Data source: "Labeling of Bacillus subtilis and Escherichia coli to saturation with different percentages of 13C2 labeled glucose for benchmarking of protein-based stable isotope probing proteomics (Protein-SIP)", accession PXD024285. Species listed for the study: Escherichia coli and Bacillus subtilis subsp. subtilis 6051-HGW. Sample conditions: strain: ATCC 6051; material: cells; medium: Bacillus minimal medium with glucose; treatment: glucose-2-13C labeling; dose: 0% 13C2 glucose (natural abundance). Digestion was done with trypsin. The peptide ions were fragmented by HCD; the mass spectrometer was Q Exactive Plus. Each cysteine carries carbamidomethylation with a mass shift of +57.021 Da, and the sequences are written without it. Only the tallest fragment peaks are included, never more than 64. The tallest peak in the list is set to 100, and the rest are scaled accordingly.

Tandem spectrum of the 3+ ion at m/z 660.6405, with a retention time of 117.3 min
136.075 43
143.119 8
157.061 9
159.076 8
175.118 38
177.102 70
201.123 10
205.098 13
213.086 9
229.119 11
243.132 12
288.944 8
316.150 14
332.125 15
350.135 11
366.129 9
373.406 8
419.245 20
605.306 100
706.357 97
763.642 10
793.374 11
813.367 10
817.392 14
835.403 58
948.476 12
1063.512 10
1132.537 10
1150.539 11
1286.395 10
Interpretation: GFFSDLYSDLETGEMIR [very high]
PTMs: none
Elemental formula: C88H130N20O30S
Precursor error: +0.7 ppm
Share of listed intensity explained: 88%
Backbone bonds with an ion: 9 of 16
Source protein: Uncharacterized EAL-domain containing protein YkuI (ykuI, O35014)
Taxon: Bacillus subtilis
Identified fragments: 136.075 imm Y, 159.076 TG internal, 175.118 y1, 177.102 a2, 201.123 DL-CO internal, 205.098 b2, 229.119 DL internal, 243.132 LE internal, 316.150 SDL internal, 332.125 FSD-H2O internal, 350.135 FSD internal, 366.129 YSD internal, 419.245 y3, 605.306 y5, 706.357 y6, 817.392 y7-H2O, 835.403 y7, 948.476 y8, 1063.512 y9, 1132.537 y10-H2O, 1150.539 y10